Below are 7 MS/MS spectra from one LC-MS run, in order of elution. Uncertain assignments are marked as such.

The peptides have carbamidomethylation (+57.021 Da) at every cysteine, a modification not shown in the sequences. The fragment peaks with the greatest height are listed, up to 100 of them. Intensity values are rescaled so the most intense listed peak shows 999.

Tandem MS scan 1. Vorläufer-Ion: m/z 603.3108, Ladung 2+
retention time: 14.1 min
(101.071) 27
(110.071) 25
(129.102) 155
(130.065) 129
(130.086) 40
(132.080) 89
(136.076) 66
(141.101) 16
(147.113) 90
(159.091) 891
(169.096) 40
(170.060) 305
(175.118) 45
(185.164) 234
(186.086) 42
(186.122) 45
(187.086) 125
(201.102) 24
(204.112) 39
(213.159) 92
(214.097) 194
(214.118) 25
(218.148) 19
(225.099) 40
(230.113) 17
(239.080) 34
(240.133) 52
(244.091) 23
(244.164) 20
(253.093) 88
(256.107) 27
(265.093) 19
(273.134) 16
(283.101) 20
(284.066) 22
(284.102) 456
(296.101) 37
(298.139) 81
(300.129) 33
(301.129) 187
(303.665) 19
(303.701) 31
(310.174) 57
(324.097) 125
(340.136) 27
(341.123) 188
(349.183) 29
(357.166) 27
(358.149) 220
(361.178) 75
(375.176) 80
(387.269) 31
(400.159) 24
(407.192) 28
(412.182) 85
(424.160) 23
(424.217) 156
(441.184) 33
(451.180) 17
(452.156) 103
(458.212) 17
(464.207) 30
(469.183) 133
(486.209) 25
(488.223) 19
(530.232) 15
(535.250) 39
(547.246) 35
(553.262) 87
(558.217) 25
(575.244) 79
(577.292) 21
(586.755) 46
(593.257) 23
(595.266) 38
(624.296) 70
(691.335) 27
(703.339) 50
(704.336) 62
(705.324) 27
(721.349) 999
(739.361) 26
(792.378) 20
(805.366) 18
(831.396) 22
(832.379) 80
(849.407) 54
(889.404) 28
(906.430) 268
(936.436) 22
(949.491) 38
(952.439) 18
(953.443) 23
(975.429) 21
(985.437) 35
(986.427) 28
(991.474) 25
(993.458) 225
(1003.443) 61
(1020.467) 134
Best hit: VLGSGTNLDSSR
How sure: fairly high
Chemical formula: C48H84N16O20; Precursor mass error: +1.9 ppm; Intensity explained: 11%
Matched peaks:
175.118 → y1
349.183 → y3
464.207 → y4
577.292 → y5
691.335 → y6
792.378 → y7
849.407 → y8
936.436 → y9
993.458 → y10
213.159 → b2
831.396 → y8-H2O
832.379 → y8-NH3
488.223 → y10-H2O++
185.164 → a2

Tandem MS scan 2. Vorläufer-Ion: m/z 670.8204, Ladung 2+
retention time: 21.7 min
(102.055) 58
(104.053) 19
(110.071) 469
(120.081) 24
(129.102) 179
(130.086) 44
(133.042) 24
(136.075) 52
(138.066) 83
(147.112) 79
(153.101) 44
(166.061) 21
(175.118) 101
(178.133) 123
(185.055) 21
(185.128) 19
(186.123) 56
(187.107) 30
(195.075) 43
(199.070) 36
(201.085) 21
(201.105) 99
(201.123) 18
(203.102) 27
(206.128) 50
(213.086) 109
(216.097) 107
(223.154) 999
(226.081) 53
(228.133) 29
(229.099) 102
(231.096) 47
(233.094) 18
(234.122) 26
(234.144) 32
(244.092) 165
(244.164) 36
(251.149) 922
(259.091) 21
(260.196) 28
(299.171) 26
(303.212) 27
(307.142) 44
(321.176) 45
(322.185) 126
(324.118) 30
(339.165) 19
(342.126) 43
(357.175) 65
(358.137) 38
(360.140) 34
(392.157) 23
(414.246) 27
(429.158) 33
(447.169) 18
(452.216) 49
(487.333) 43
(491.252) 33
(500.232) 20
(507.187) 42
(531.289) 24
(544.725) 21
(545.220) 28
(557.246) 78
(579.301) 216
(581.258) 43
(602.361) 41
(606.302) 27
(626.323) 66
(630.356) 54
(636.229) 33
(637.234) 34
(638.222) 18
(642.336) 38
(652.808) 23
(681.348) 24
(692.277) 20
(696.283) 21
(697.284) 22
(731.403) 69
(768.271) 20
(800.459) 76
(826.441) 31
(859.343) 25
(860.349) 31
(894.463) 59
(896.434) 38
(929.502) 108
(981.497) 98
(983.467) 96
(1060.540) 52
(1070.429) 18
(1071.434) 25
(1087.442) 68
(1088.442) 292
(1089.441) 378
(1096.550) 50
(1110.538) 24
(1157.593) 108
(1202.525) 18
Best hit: [Acetyl]-STESYEDAIKR
How sure: fairly high
Chemical formula: C56H89N15O23; Precursor mass error: +0.5 ppm; Intensity explained: 12%
Matched peaks:
175.118 → y1
303.212 → y2
487.333 → y4
602.361 → y5
731.403 → y6
894.463 → y7
981.497 → y8
491.252 → y8++
1110.538 → y9
606.302 → y10++
231.096 → b2
360.140 → b3
447.169 → b4
213.086 → b2-H2O
342.126 → b3-H2O
429.158 → b4-H2O
102.055 → a1
203.102 → a2
136.075 → immonium Y
Probably co-isolated: HLPMYDEMSSK (2+, m/z 669.30): y1 147.112, y2 234.144, b2 251.149, y3 321.176, y4 452.216, y5 581.258, y6 696.283, y7 859.343, y9 1087.442

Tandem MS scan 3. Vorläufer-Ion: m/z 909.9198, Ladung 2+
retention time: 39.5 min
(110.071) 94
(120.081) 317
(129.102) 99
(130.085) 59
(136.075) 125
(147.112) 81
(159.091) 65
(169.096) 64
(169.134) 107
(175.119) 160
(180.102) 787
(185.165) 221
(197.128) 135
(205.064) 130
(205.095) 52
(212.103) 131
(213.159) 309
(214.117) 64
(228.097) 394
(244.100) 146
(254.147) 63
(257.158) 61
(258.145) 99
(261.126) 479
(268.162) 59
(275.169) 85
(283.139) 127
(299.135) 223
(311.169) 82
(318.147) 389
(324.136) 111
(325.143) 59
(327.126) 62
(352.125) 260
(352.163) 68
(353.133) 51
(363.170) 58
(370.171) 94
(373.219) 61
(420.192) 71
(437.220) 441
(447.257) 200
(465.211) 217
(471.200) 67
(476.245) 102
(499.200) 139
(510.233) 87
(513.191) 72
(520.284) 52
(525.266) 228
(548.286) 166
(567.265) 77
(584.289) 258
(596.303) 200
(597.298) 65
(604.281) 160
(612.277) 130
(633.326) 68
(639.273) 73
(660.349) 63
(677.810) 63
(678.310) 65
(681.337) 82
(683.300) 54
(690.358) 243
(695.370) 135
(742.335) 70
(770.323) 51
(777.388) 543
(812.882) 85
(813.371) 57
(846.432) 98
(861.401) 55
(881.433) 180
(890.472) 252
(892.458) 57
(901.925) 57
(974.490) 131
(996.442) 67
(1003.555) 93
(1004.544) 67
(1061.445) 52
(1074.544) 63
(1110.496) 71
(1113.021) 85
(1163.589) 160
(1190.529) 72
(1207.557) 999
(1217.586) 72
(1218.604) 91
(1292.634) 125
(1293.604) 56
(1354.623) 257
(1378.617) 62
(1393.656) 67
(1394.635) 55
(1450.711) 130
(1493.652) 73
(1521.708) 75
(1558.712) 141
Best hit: LM[Oxidation]GFFPNDGEVASYQK
How sure: high
Chemical formula: C82H119N19O26S; Precursor mass error: -2.4 ppm; Intensity explained: 44%
Matched peaks:
147.112 → y1
275.169 → y2
525.266 → y4
596.303 → y5
695.370 → y6
881.433 → y8
1110.496 → y10
1207.557 → y11
604.281 → y11++
1354.623 → y12
677.810 → y12++
1558.712 → y14
261.126 → b2
318.147 → b3
465.211 → b4
612.277 → b5
129.102 → y1-H2O
130.085 → y1-NH3
257.158 → y2-H2O
258.145 → y2-NH3
1190.529 → y11-NH3
742.335 → y13-H2O++
197.128 → b2-CH4SO
254.147 → b3-CH4SO
548.286 → b5-CH4SO
437.220 → a4
584.289 → a5
327.126 → internal-PND
352.163 → internal-GFF
499.200 → internal-M[Oxidation]GFF
513.191 → internal-PNDGE
120.081 → immonium F
136.075 → immonium Y
678.310 → y12++ isotope

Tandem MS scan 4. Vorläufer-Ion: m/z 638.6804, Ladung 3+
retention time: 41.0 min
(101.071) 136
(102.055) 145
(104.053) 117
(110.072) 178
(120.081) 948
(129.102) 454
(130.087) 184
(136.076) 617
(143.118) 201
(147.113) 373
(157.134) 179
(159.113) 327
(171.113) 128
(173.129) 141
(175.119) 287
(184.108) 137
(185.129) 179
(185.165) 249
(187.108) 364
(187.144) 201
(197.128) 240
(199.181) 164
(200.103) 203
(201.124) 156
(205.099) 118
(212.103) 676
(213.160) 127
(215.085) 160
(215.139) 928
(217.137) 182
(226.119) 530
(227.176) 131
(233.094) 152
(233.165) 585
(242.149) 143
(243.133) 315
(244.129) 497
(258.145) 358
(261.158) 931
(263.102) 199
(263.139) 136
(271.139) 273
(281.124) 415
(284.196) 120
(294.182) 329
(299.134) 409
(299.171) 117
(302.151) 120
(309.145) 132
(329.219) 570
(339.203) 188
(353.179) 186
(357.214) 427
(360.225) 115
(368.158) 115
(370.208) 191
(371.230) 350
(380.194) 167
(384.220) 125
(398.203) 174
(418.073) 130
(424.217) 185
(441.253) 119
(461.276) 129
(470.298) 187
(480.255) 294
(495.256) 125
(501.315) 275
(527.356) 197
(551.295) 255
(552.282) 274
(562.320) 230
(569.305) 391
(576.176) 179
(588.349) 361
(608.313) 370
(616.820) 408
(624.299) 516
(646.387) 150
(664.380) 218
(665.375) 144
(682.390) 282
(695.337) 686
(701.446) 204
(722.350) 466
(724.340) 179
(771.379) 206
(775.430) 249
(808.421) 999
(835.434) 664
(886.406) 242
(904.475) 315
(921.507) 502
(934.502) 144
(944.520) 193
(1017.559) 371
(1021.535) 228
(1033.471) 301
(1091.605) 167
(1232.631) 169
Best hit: QAALGAGIPNSVICTTVNK
How sure: fairly high
Chemical formula: C81H140N24O27S; Precursor mass error: +8.0 ppm; Intensity explained: 31%
Matched peaks:
147.113 → y1
261.158 → y2
360.225 → y3
461.276 → y4
562.320 → y5
722.350 → y6
835.434 → y7
934.502 → y8
1021.535 → y9
1232.631 → y11
616.820 → y11++
200.103 → b2
271.139 → b3
384.220 → b4
569.305 → b7
682.390 → b8
129.102 → y1-H2O
130.087 → y1-NH3
244.129 → y2-NH3
424.217 → b5-NH3
495.256 → b6-NH3
551.295 → b7-H2O
552.282 → b7-NH3
664.380 → b8-H2O
101.071 → a1
242.149 → internal-ALG
281.124 → internal-PNS-H2O
299.134 → internal-PNS
299.171 → internal-LGAG
339.203 → internal-AGIP
398.203 → internal-PNSV

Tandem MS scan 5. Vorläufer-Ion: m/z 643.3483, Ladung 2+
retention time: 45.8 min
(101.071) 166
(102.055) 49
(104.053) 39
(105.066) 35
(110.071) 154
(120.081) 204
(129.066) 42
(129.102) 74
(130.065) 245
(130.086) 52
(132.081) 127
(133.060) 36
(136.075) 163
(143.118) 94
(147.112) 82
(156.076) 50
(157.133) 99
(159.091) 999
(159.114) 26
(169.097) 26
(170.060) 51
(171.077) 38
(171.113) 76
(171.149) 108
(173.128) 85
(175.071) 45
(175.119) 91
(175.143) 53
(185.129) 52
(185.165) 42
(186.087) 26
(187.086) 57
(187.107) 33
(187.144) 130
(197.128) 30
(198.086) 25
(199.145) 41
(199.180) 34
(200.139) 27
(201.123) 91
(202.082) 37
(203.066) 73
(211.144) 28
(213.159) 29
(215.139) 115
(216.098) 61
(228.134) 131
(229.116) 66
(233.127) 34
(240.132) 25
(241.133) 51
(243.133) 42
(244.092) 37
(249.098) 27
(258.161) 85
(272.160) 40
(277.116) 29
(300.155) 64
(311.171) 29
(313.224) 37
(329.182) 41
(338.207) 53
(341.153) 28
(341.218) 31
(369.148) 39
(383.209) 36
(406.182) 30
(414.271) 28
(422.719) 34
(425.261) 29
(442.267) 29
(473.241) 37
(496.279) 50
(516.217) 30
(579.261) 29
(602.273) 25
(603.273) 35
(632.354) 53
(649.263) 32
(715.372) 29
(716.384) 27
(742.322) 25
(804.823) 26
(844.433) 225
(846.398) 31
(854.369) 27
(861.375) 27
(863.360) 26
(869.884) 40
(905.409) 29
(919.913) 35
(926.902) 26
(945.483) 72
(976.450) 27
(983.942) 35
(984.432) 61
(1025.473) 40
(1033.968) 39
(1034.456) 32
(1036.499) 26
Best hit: GLGLTPDILACR
How sure: fairly high
Chemical formula: C55H96N16O17S; Precursor mass error: -3.1 ppm; Intensity explained: 15%
Matched peaks:
175.119 → y1
406.182 → y3
632.354 → y5
844.433 → y7
422.719 → y7++
945.483 → y8
473.241 → y8++
171.113 → b2
228.134 → b3
341.218 → b4
442.267 → b5
143.118 → a2
200.139 → a3
313.224 → a4
414.271 → a5

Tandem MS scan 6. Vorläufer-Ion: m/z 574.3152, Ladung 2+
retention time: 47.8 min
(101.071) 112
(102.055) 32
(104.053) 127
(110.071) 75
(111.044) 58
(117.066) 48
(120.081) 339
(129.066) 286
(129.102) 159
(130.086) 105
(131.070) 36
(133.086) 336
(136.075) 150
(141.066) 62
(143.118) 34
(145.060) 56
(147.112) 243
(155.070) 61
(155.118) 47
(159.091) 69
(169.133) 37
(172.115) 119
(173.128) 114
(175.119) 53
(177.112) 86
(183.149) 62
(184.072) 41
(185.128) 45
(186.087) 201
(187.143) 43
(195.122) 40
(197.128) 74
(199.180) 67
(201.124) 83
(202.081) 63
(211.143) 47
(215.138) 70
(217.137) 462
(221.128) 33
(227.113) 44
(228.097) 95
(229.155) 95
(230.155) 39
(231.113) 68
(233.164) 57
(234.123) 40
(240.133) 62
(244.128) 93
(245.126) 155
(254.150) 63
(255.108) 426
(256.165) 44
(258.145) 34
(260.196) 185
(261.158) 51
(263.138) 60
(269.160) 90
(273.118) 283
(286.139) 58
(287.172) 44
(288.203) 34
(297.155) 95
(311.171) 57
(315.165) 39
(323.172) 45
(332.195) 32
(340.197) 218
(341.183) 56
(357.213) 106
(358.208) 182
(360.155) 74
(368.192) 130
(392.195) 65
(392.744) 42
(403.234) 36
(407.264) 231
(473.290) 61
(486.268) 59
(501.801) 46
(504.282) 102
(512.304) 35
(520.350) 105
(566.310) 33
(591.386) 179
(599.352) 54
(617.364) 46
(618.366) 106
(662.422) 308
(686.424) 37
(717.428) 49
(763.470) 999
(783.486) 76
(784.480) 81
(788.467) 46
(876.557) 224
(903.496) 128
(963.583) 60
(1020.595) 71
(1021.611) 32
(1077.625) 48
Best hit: MLDAVLINMK
How sure: low
Alternatives: MLDAVLLNMK (very low)
Matched peaks under the best match:
147.112 → y1
392.195 → y3
618.366 → y5
717.428 → y6
788.467 → y7
903.496 → y8
360.155 → b3
129.102 → y1-H2O
130.086 → y1-NH3
217.137 → a2
104.053 → immonium M
Probably co-isolated: AGGSITAALFLK (2+, m/z 574.84): b2 129.066, b3 186.087, y2 260.196, b4 273.118, y3 407.264, y4 520.350, y5 591.386, y6 662.422, y7 763.470, y8 876.557, y9 963.583, y11 1077.625

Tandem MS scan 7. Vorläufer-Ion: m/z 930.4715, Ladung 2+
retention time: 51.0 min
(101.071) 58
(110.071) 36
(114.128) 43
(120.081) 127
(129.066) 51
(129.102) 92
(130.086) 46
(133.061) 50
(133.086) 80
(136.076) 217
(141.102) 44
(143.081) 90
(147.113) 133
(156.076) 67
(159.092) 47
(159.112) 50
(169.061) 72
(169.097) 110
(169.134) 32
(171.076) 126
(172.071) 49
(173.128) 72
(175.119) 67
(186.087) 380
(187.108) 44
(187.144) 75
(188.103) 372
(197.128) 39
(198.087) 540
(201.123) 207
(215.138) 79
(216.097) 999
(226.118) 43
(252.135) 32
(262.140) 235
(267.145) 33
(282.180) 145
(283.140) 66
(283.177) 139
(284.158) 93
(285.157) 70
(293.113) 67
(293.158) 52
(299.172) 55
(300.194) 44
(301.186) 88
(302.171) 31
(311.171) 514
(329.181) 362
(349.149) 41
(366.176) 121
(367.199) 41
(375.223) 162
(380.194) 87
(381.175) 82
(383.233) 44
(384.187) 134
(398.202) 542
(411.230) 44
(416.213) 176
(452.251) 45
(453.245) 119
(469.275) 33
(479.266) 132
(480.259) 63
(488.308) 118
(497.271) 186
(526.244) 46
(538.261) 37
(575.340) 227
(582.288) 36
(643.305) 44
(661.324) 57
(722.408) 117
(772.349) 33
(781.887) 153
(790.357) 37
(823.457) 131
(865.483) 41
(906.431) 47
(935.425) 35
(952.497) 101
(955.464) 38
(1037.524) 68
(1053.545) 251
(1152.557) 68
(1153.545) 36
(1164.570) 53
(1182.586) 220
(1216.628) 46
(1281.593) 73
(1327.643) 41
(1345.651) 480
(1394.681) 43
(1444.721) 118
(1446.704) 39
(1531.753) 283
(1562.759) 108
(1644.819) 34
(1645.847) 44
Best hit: NTISVYETETFSLIDK
How sure: high
Chemical formula: C83H130N18O30; Precursor mass error: +4.5 ppm; Intensity explained: 68%
Matched peaks:
147.113 → y1
262.140 → y2
375.223 → y3
488.308 → y4
575.340 → y5
722.408 → y6
823.457 → y7
952.497 → y8
1053.545 → y9
1182.586 → y10
1345.651 → y11
1444.721 → y12
1531.753 → y13
216.097 → b2
329.181 → b3
416.213 → b4
129.102 → y1-H2O
130.086 → y1-NH3
1164.570 → y10-H2O
1327.643 → y11-H2O
198.087 → b2-H2O
311.171 → b3-H2O
398.202 → b4-H2O
497.271 → b5-H2O
661.324 → b6-NH3
790.357 → b7-NH3
188.103 → a2
301.186 → a3
159.112 → internal-SV-CO
169.097 → internal-SV-H2O
173.128 → internal-IS-CO
187.108 → internal-SV
187.144 → internal-TI-CO
197.128 → internal-TI-H2O
201.123 → internal-IS
215.138 → internal-TI
282.180 → internal-ISV-H2O
284.158 → internal-TIS-H2O
293.113 → internal-YE
300.194 → internal-ISV
302.171 → internal-TIS
120.081 → immonium F
136.076 → immonium Y

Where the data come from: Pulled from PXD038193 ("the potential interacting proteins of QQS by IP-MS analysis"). The sample derives from Arabidopsis thaliana. Conditions of this sample: material: anthers; time: flower stage 12-15; genotype: wild type; extract: anti-FLAG immunoprecipitation. The digesting enzyme was trypsin. How were the spectra acquired? On LTQ, using HCD.